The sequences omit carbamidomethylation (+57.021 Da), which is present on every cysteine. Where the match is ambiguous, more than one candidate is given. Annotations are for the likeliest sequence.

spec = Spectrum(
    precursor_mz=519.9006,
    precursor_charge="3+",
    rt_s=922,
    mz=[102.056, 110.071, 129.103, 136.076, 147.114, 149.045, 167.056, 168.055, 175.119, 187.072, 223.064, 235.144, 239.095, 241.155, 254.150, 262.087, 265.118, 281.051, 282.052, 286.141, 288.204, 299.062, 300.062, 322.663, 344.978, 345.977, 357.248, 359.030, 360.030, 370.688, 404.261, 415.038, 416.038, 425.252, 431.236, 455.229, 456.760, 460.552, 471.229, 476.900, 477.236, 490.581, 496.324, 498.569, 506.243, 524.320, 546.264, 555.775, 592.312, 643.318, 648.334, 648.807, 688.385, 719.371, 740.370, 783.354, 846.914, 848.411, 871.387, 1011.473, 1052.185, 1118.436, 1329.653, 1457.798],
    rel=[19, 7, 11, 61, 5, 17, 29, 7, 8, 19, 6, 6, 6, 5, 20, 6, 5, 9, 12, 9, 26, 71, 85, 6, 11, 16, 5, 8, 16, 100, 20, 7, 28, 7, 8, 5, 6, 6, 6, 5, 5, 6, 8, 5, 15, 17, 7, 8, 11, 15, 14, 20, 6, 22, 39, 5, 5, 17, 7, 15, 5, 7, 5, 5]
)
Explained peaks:
  147.114 y1
  404.261 y3
  648.334 y5
  719.371 y6
  848.411 y7
  1011.473 y8
  506.243 y8 2+
  555.775 y9 2+
  648.807 y11 2+
  262.087 b3
  129.103 y1-H2O
  498.569 p-CH4SO 3+
  286.141 int. GEV
  102.056 imm(E)
  136.076 imm(Y)
ID: GGM[Oxidation]GEVYEAEDTRK
Assignment confidence: very high, 99%
Runners-up: none close
Precursor mass error: +1.5 ppm
Bond coverage: 8 of 13
Protein: Serine/threonine-protein kinase PknD (pknD, P9WI79)
Residues: 24-37
Observed mass: 1556.680 Da

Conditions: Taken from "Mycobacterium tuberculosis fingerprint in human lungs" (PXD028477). The study covers Homo sapiens and Mycobacterium tuberculosis H37Rv. Proof-of-concept study testing whether pulmonary tuberculosis can be diagnosed from exhaled breath condensate (EBC) by detecting Mycobacterium tuberculosis lipids, lipoarabinomannan and proteins. Label-free proteomics compared individual EBCs from smear-positive adult TB patients and culture- or smear-positive children with healthy adults, healthy children and adults with bacterial pneumonia, and followed some children during anti-TB treatment. Conditions of this sample: material: exhaled breath condensate; extract: total protein, trypsin digest. The proteins had been digested by trypsin. The mass spectrometer was Q Exactive HF-X.